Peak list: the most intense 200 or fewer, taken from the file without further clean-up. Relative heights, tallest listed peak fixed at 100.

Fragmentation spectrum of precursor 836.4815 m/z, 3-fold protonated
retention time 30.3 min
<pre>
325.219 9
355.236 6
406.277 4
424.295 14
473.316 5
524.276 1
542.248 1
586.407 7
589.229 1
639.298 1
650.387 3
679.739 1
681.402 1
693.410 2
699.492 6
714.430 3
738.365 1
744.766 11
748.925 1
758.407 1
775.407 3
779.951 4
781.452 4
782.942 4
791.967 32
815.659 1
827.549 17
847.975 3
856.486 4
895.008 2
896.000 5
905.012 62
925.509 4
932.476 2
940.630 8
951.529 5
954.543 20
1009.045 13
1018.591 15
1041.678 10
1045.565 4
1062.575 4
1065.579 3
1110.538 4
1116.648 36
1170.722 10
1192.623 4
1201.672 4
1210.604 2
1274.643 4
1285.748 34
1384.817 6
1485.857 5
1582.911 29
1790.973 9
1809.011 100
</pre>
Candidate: FQPVKVPEPTVDETIQILKGLR (almost certain)
PTMs: none
Elemental formula: C115H191N29O33
Cleavages seen: 16 of 21
Protein match: Chaperone protein ClpC1, chloroplastic (CLPC1, Q9FI56)
Protein positions: 428-449
Taxon: Arabidopsis thaliana
Neutral mass: 2506.423 Da
Ions assigned: [(355.236, "IQI internal"), (424.295, "PVKV internal"), (473.316, "y4"), (524.276, "PEPTV internal"), (542.248, "PTVDE internal"), (586.407, "y5"), (639.298, "PEPTVD internal"), (650.387, "PVKVPE internal"), (681.402, "b6-H2O"), (699.492, "y6"), (744.766, "y20 3+"), (775.407, "b14-H2O 2+"), (782.942, "y14-H2O 2+"), (791.967, "y14 2+"), (827.549, "y7"), (847.975, "y15-NH3 2+"), (856.486, "y15 2+"), (896.000, "y16-H2O 2+"), (905.012, "y16 2+"), (925.509, "b8"), (940.630, "y8"), (954.543, "y17 2+"), (1009.045, "b18-H2O 2+"), (1018.591, "y18 2+"), (1041.678, "y9"), (1116.648, "y20 2+"), (1170.722, "y10"), (1285.748, "y11"), (1384.817, "y12"), (1485.857, "y13"), (1582.911, "y14"), (1790.973, "y16-H2O"), (1809.011, "y16")]

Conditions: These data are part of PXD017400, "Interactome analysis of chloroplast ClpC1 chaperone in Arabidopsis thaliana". Species: Arabidopsis thaliana. Experimental condition: material: rosette leaf, StrepTactin affinity eluate. enzyme=trypsin. Spectra from Q Exactive.